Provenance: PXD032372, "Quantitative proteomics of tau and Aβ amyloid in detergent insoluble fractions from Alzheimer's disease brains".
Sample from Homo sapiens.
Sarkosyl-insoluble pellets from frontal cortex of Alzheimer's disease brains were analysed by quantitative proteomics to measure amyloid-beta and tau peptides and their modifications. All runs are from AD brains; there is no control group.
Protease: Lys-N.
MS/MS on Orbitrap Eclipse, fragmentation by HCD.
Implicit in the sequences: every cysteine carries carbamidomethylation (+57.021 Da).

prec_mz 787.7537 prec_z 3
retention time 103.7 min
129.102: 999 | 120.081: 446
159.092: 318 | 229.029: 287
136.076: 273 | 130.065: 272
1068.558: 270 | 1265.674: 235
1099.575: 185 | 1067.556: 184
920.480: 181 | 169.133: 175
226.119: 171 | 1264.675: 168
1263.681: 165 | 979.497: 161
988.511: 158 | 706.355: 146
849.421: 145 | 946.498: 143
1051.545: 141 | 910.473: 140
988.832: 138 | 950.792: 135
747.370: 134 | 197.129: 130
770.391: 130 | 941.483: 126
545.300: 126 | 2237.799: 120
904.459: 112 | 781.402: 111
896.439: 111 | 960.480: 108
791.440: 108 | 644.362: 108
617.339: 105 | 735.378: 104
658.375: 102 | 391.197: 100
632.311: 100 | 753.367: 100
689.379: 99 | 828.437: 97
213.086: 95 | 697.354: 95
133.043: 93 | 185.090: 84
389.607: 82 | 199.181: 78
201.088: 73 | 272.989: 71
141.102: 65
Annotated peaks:
  120.081 imm F
  1265.674 y10+ iso2
  1067.556 y8+
  920.480 y7+
  226.119 b2-H2O+
  1264.675 y10+ iso1
  1263.681 y10+
  545.300 b5+
  791.440 y6+
  644.362 y5+
  658.375 b6+
Peptide call: KDTVTISGPQAPVFEFVEQLR 0.90
Formula: C107H169N27O33
Calculated mass: 2360.2376 Da
Bonds covered: 7 of 20
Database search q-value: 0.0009
Source protein: Fatty acid synthase (FASN, P49327)
Position in protein: 646-666
Organism: Homo sapiens
Neutral mass: 2360.239 Da
Residues the ladder does not order: K1-T5, S7-A11, P12-V13, V17-R21